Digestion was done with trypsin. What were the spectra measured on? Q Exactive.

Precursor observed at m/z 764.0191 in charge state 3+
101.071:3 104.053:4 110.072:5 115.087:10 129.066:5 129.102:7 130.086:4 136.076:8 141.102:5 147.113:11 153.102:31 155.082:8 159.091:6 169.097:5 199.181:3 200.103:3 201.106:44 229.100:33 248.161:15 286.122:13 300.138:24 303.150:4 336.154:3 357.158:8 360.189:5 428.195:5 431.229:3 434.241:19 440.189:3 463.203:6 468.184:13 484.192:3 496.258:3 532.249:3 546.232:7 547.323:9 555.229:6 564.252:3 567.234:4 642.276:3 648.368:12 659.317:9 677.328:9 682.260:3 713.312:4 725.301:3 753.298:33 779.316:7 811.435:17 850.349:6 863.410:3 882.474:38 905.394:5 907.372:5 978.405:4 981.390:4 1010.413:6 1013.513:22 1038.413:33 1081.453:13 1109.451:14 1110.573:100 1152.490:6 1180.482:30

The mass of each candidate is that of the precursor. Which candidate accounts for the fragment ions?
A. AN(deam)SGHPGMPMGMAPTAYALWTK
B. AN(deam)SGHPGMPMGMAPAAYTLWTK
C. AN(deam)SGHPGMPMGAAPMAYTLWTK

Best fit: C

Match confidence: 95%
Peak annotations: [(101.07, "GA-CO internal"), (104.05, "Imm-M"), (110.07, "Imm-H"), (129.07, "GA internal"), (129.10, "y_1-H2O"), (130.09, "y_1-NH3"), (136.08, "Imm-Y"), (141.10, "AP-CO internal"), (147.11, "y_1"), (155.08, "PG internal"), (159.09, "Imm-W"), (169.10, "AP internal"), (200.10, "GAA internal"), (201.11, "MP-CO internal"), (229.10, "MP internal"), (248.16, "y_2"), (286.12, "PGM internal"), (300.14, "APM internal"), (336.15, "AYT internal"), (357.16, "PMGA internal"), (428.20, "PMGAA internal"), (434.24, "y_3"), (440.19, "a_5"), (463.20, "PMAY internal"), (468.18, "b_5"), (547.32, "y_4"), (555.23, "b_12++"), (564.25, "PMAYT internal"), (648.37, "y_5"), (677.33, "PMAYTL internal"), (725.30, "a_8"), (753.30, "b_8"), (811.44, "y_6"), (850.35, "b_9"), (863.41, "y_16++"), (882.47, "y_7"), (981.39, "b_10"), (1010.41, "a_11"), (1013.51, "y_8"), (1038.41, "b_11"), (1081.45, "a_12"), (1109.45, "b_12"), (1110.57, "y_9"), (1152.49, "a_13"), (1180.48, "b_13")]